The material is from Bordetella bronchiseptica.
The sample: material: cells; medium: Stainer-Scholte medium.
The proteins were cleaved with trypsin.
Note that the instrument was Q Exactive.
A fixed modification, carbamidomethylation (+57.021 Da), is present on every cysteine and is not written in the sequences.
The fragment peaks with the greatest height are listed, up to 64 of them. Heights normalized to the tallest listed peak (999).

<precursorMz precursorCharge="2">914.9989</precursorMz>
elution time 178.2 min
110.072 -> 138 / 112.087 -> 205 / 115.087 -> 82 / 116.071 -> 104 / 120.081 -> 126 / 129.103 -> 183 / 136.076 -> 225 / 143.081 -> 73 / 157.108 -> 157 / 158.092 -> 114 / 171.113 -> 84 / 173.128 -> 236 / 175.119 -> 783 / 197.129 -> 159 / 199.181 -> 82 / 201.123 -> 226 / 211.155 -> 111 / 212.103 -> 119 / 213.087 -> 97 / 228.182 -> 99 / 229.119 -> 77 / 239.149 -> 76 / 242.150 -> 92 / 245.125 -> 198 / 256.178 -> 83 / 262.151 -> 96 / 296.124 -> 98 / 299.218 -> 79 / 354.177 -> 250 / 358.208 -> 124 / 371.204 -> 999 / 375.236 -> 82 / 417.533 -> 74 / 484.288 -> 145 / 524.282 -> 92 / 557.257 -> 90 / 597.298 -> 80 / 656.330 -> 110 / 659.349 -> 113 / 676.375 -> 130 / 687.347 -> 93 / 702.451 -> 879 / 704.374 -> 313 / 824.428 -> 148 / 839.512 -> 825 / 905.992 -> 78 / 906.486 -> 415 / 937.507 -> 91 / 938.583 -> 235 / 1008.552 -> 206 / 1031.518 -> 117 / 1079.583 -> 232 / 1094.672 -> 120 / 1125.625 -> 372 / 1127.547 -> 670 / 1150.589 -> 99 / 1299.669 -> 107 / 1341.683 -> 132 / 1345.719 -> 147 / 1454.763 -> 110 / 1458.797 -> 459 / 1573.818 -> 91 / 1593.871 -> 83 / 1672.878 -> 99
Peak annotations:
  175.119 y1 +R
  262.151 y2 +S
  375.236 y3 +I
  702.451 y6 +TLI
  1125.625 y10
  1345.719 y12 +GY
  1458.797 y13 +I
  1573.818 y14 +D
  1672.878 y15 +V
  256.178 b2 +RV
  371.204 b3 +D
  484.288 b4 +I
  704.374 b6 +GY
  1127.547 b10
  1341.683 b12 +TL
  1454.763 b13 +I
  157.108 y1-H2O
  158.092 y1-NH3
  245.125 y2-NH3
  358.208 y3-NH3
  239.149 b2-NH3
  354.177 b3-NH3
  524.282 b5-NH3
  687.347 b6-NH3
  228.182 a2
  676.375 a6
  905.992 precursor-H2O++
  906.486 precursor-NH3++
  171.113 internal IG
  212.103 internal PN
  213.087 internal PD
  229.119 internal DI
  112.087 imm(R-NH3)
  136.076 imm(Y)
Proposed sequence: RVDIGYPNPDTLIISR
Est. probability: 0.99
PTMs: none
Molecular formula: C81H133N23O25
Calculated mass: 1827.9843 Da
Precursor mass error: -0.6 ppm
Matched intensity: 64%
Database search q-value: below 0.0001
Source protein: NMT1/THI5-like protein (L490_0930, A0ABR4RGM3)
Organism: Bordetella bronchiseptica
Neutral mass: 1827.983 Da
Residues the ladder does not order: G5-Y6, P7-D10, T11-L12
Probable co-eluting peptide: SLESDGYAAIQVTYGTR/2 at m/z 915.95, with b2 201.123, y5 597.298, y7 824.428, y8 937.507, y9 1008.552, y10 1079.583, y12 1299.669